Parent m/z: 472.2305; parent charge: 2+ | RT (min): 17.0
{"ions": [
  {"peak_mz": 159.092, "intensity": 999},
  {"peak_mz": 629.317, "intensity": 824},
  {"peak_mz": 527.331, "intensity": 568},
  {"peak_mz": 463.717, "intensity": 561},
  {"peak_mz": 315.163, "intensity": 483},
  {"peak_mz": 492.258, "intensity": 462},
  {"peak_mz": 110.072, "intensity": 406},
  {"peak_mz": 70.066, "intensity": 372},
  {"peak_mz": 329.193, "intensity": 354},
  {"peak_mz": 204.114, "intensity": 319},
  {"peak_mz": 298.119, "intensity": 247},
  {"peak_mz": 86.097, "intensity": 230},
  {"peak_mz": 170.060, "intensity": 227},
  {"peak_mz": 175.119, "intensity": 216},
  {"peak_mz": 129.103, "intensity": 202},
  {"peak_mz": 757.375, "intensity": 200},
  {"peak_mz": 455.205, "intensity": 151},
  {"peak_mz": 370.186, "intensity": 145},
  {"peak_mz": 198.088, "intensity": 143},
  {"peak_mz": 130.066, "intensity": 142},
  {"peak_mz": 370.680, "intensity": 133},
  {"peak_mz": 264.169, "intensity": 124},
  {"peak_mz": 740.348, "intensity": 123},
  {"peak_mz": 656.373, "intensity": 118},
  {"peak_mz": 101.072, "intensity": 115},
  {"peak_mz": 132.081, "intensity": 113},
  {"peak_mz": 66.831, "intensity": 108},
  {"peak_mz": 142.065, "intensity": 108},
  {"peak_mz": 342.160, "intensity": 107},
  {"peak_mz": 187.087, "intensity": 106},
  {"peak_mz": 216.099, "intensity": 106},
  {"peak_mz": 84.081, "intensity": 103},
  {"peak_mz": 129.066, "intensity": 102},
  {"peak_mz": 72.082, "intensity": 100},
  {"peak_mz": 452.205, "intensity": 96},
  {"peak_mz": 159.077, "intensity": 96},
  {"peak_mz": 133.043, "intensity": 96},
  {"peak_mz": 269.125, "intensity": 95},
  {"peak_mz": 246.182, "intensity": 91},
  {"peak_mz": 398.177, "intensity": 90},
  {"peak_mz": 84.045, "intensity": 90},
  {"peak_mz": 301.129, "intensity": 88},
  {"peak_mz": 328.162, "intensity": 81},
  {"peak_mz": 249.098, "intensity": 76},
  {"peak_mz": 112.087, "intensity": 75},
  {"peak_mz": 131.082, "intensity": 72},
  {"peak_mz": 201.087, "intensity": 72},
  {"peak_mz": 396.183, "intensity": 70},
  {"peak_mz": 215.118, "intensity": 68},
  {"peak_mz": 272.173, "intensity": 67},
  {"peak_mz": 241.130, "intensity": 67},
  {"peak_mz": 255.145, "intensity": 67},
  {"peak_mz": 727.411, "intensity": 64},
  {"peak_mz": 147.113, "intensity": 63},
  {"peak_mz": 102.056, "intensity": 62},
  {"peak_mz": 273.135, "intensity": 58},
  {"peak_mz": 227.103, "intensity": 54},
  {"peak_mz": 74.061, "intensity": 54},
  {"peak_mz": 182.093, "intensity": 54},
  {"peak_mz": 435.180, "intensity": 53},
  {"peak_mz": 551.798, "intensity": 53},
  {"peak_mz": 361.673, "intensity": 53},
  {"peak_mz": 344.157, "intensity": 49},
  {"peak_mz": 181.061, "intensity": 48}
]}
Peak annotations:
- 175.119: y1
- 272.173: y2
- 329.193: y3
- 492.258: y4
- 629.317: y5
- 315.163: y5^2
- 757.375: y6
- 452.205: b3
- 255.145: y2-NH3
- 740.348: y6-NH3
- 370.680: y6-NH3^2
- 298.119: b2-NH3
- 435.180: b3-NH3
- 463.717: precursor-NH3^2
- 273.135: int. HY-CO
- 301.129: int. HY
- 455.205: int. HYGP
- 70.066: imm P
- 84.045: imm Q-NH3
- 101.072: imm Q
- 110.072: imm H
- 112.087: imm R-NH3
- 159.092: imm W
Leading candidate: WQHYGPR
Confidence: 0.99
Modifications: none
Formula: C44H58N14O10
Monoisotopic mass: 942.4460 Da
Error: +0.4 ppm
Species: Paracoccus denitrificans
Measured neutral mass: 942.446 Da

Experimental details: Organism(s): Paracoccus denitrificans PD1222. Conditions of this sample: strain: PD1222; material: cells; time: mid-exponential phase; extract: SDS lysate, tryptic peptides (SP3). The peptides result from digestion with trypsin. The spectra were recorded on Q Exactive.